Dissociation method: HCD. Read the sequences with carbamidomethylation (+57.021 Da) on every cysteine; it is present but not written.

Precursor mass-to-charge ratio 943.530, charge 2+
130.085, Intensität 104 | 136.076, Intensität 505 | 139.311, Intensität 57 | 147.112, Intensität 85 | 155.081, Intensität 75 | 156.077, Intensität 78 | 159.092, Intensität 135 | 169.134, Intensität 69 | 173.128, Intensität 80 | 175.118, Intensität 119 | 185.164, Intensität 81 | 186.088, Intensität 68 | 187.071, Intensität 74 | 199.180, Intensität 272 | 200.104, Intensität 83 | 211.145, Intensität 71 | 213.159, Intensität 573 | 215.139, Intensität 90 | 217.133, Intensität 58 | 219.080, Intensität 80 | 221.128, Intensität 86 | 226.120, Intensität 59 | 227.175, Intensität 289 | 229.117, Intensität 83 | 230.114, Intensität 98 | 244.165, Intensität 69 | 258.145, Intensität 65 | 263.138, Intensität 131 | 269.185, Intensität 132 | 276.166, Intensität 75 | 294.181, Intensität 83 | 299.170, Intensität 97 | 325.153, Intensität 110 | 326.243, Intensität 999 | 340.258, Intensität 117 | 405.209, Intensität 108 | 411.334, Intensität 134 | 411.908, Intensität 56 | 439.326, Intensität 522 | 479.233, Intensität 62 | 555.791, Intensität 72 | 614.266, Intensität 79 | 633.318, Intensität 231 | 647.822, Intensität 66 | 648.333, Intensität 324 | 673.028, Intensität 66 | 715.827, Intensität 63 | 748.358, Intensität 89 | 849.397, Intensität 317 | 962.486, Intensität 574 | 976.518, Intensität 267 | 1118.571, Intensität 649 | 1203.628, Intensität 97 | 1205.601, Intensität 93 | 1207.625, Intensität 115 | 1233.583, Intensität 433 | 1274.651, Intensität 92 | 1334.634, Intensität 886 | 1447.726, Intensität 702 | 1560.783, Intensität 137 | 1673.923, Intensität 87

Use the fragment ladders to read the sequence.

Taking the precursor at m/z 943.530 with its charge of 2+, we get a neutral mass of 1885.045 Da.

y series from the C-terminal end, starting value H2O + H+ (19.018):
y1 175.118: +156.100 = R
y2 276.166: +101.048 = T
y3 405.209: +129.043 = E
y5 633.318: +228.109 = a gap (could be D + L/I, or E + V, or M + P, in either order)
y6 748.358: +115.040 = D
y7 849.397: +101.039 = T
y8 962.486: +113.089 = L/I
y? 1118.571: +156.085 = a gap (could be R, or G + V, in either order)
y? 1233.583: +115.012 = D
y? 1334.634: +101.051 = T
y? 1447.726: +113.092 = L/I
Step from the last y ion to MH+: 438.33 = a stretch of undetermined residues

Here is the b series, read from the N-terminus and starting from a proton (1.007):
b2 213.159: +212.152 = a gap (could be L/I + V, in either order)
b3 326.243: +113.084 = L/I
b4 439.326: +113.083 = L/I

The steps fix {212.152}LLLTD{156.085}LTD{228.109}ETR, where a mass stands for residues that they leave open. Read L as L or I.

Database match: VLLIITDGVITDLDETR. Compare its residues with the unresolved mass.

212.152: VL, 212.152 by calculation
156.085: GV, 156.090 by calculation
228.109: LD, 228.111 by calculation
Its calculated mass is 1885.041 Da, and the precursor gives 1885.045.

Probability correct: 0.99
Peaks accounted for: 175.118 -> y1; 185.164 -> a2; 199.180 -> internal LL-CO; 213.159 -> b2; 215.139 -> internal IT; 227.175 -> internal LL; 229.117 -> internal DL; 276.166 -> y2; 326.243 -> b3; 340.258 -> internal LLI; 405.209 -> y3; 411.334 -> a4; 439.326 -> b4; 633.318 -> y5; 748.358 -> y6; 849.397 -> y7; 962.486 -> y8; 1118.571 -> y10; 1233.583 -> y11; 1334.634 -> y12; 1447.726 -> y13; 1560.783 -> y14; 1673.923 -> y15